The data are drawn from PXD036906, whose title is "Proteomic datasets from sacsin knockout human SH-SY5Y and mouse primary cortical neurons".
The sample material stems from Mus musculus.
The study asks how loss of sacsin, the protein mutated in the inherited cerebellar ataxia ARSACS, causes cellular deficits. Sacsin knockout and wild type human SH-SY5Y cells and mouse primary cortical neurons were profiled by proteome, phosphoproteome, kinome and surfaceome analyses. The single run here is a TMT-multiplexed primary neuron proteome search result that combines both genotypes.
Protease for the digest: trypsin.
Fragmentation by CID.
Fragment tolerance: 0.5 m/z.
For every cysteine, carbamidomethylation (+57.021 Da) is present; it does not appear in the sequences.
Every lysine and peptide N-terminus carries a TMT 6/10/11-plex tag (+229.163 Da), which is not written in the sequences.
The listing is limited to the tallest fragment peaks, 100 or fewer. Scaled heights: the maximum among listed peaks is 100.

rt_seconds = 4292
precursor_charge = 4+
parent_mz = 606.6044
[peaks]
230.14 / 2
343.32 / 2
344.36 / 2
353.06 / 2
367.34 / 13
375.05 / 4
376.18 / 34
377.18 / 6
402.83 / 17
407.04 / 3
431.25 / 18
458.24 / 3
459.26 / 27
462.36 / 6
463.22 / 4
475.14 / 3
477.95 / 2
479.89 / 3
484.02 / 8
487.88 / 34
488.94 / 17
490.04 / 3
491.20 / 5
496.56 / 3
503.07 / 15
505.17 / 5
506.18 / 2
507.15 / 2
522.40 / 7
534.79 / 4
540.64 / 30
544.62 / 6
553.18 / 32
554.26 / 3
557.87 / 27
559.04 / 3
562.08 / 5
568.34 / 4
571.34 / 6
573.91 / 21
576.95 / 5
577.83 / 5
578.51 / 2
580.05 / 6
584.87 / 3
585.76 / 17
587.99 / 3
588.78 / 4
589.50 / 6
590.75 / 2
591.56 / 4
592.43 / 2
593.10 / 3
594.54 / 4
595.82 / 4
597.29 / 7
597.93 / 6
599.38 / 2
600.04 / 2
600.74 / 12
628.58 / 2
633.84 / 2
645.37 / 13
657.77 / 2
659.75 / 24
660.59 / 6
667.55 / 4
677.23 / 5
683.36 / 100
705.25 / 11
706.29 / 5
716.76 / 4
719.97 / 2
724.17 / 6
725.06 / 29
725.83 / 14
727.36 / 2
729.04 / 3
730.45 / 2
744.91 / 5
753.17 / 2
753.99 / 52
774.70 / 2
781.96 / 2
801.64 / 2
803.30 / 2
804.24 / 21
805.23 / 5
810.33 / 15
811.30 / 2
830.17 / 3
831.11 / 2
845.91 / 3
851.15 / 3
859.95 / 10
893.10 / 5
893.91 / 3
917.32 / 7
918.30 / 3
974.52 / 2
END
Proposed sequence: FQSIVIGCALEDQKK
Confidence: 99%
Modifications: only the fixed ones
Bond coverage: 11 of 14
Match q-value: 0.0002
Protein's organism: Mus musculus
Neutral mass: 2422.388 Da
Explained peaks: 367.34 [y2(2+)] | 376.18 [y1] | 402.83 [b5(2+)] | 431.25 [y3(2+)] | 459.26 [b6(2+)] | 484.02 [y8(3+)] | 487.88 [b7(2+)] | 503.07 [y9(3+)] | 505.17 [b2] | 506.18 [b2 isotope] | 540.64 [y10(3+)] | 553.18 [y5(2+)] | 573.91 [y11(3+)] | 645.37 [y7(2+)] | 659.75 [b10(2+)] | 683.36 [y14(3+)] | 705.25 [b4] | 706.29 [b4 isotope] | 753.99 [y9(2+)] | 804.24 [b5] | 805.23 [b5 isotope] | 810.33 [y10(2+)] | 859.95 [y11(2+)] | 974.52 [b7]